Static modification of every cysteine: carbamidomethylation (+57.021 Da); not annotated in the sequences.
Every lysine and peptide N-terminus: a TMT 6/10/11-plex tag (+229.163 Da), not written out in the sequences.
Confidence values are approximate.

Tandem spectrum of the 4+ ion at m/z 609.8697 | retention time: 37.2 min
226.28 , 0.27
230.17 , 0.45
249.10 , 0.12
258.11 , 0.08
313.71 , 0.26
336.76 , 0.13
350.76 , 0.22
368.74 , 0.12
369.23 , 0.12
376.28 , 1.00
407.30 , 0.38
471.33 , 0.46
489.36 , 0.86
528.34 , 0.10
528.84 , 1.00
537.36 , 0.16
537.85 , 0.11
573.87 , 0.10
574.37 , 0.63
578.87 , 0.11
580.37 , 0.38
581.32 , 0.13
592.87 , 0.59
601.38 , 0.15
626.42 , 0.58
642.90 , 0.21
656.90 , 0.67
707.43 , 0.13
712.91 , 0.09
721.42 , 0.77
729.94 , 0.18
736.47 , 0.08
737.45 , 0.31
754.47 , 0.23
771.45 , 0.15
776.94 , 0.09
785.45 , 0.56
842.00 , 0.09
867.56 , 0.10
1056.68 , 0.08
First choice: KLIQDQQEQIQHLK, 0.99
Modifications: only the fixed ones; Calculated monoisotopic mass: 2435.4469 Da; Precursor mass error: +1.2 ppm; Share of listed intensity explained: 73%; Bond coverage: 12 of 13; Organism: Homo sapiens; Measured neutral mass: 2435.450 Da
Fragment matches:
376.28  y1
489.36  y2
626.42  y3
313.71  y3^2+
754.47  y4
867.56  y5
350.76  b2^2+
407.30  b3^2+
471.33  b4^2+
1056.68  b5
528.84  b5^2+
592.87  b6^2+
656.90  b7^2+
721.42  b8^2+
785.45  b9^2+
842.00  b10^2+
736.47  y4-H2O
737.45  y4-NH3
712.91  b8-NH3^2+
776.94  b9-NH3^2+
258.11  internal QE
230.17  intact tag

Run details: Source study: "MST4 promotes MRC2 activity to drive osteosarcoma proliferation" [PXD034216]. Sample: Homo sapiens. Conditions of this sample: strain: SaOS-2; material: osteosarcoma cells; tmt mix: MST4 overexpression and empty vector control, three replicates each. The proteins had been digested by trypsin. Mass spectrometer: Orbitrap Fusion. Fragmentation method: HCD.